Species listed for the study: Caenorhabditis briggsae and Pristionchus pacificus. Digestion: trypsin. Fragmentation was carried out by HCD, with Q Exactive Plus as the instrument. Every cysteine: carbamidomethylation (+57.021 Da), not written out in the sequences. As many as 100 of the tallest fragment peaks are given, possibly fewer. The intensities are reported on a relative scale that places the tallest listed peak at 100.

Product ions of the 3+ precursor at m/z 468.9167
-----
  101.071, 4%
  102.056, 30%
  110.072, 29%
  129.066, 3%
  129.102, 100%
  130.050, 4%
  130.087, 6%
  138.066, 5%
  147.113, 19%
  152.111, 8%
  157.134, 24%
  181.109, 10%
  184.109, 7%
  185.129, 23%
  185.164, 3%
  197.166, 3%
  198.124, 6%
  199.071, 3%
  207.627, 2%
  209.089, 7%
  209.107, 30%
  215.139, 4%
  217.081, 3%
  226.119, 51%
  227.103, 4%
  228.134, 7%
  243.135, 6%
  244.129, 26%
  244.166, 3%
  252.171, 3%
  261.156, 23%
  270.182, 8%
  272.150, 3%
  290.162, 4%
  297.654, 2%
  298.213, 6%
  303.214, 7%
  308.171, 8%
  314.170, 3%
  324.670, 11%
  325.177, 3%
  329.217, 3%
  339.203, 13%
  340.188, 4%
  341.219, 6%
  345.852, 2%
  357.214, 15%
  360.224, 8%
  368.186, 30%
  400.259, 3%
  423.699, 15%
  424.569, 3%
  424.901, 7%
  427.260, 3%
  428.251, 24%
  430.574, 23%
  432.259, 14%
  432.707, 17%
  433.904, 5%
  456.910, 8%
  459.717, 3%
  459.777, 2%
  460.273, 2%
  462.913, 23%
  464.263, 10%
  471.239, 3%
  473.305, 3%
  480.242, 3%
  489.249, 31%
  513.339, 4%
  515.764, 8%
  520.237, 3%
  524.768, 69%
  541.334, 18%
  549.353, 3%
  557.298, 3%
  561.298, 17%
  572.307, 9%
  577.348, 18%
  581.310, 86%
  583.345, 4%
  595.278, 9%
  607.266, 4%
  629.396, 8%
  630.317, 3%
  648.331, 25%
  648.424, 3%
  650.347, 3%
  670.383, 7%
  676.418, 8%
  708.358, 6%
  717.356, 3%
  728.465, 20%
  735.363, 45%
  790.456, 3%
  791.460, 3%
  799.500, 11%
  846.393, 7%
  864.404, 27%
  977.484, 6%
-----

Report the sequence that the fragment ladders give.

A precursor at m/z 468.9167 with charge 3+ means a neutral mass of 1403.728 Da.

The y ladder begins at 19.018 (water plus a proton) and is read from the C-terminus:
y1 147.113: +128.095 = K
y2 303.214: +156.101 = R
y3 432.259: +129.045 = E
y4 561.298: +129.039 = E
y5 648.331: +87.033 = S
y6 735.363: +87.032 = S
y7 864.404: +129.041 = E
y8 977.484: +113.080 = L/I
Mass difference, last y ion to MH+: 427.25 = a gap of unknown composition

The b ladder begins at 1.007 (a proton) and is read from the N-terminus:
b2 244.129: +243.122 = tentatively D + K, or R + S, order unknown
b3 357.214: +113.085 = L/I
b4 428.251: +71.037 = A
b5 541.334: +113.083 = L/I
b6 670.383: +129.049 = E

The steps fix <gap 243.122>LALESSEERK, where a mass stands for residues that they leave open. Leu and Ile weigh the same, so both are written L.

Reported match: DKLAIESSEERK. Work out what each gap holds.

243.122: DK, 243.122 by calculation
Its calculated mass is 1403.726 Da, and the precursor gives 1403.728.

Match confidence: 99%
Assigned peaks: y1 at 147.113; y2 at 303.214; y2²⁺ at 152.111; y3 at 432.259; y4 at 561.298; y5 at 648.331; y5²⁺ at 324.670; y6 at 735.363; y6²⁺ at 368.186; y7 at 864.404; y7²⁺ at 432.707; y8 at 977.484; y8²⁺ at 489.249; y9²⁺ at 524.768; y10²⁺ at 581.310; y11³⁺ at 430.574; b2 at 244.129; b3 at 357.214; b4 at 428.251; b5 at 541.334; b6 at 670.383; y1-H2O at 129.102; y1-NH3 at 130.087; y3-H2O²⁺ at 207.627; y4-H2O²⁺ at 272.150; y5-H2O at 630.317; y6-H2O at 717.356; y7-H2O at 846.393; y7-H2O²⁺ at 423.699; y8-H2O²⁺ at 480.242; y9-H2O²⁺ at 515.764; y10-H2O²⁺ at 572.307; b2-H2O at 226.119; b2-NH3 at 227.103; b3-H2O at 339.203; b3-NH3 at 340.188; a3 at 329.217; a4 at 400.259; a5 at 513.339; parent-H2O³⁺ at 462.913; internal LA-CO at 157.134; internal LA at 185.129; internal ES-H2O at 199.071; internal IE-CO at 215.139; internal ES at 217.081; internal IE at 243.135; internal LAI at 298.213; internal AIE at 314.170; Imm-E at 102.056